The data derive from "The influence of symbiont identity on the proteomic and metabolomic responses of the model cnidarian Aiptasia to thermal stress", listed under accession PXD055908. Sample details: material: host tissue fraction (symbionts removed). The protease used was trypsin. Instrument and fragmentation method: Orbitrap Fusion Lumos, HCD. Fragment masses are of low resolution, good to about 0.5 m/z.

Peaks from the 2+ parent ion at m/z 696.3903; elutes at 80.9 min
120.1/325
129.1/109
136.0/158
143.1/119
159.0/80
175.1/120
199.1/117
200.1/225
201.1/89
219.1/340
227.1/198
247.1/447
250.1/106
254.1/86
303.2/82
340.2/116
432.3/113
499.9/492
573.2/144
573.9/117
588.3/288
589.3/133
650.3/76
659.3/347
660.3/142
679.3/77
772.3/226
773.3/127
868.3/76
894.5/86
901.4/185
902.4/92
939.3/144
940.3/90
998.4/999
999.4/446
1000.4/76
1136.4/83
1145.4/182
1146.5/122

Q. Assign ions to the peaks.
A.
175.1: y1
432.3: y4
588.3: y6
659.3: y7
772.3: y8
901.4: y9
998.4: y10
499.9: y10 2+
1145.4: y11
573.2: y11 2+
247.1: b2
219.1: a2
120.1: immonium F
589.3: y6 13C
660.3: y7 13C
773.3: y8 13C
902.4: y9 13C
999.4: y10 13C
1146.5: y11 13C

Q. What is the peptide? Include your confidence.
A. VFFPEIAGVGSLR
Certainty: 99%
Other contenders: none in contention

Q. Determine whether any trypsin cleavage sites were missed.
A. Missed sites: 0.

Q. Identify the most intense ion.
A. m/z 998.4 is labelled y10, which refers to the last 10 residues (PEIAGVGSLR), charge 1+.

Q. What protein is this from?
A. Uncharacterized protein (A0A913X4C4), residues 549 to 561.

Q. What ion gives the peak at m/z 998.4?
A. The m/z 998.4 peak is y10, meaning the last 10 residues (PEIAGVGSLR), charge 1+.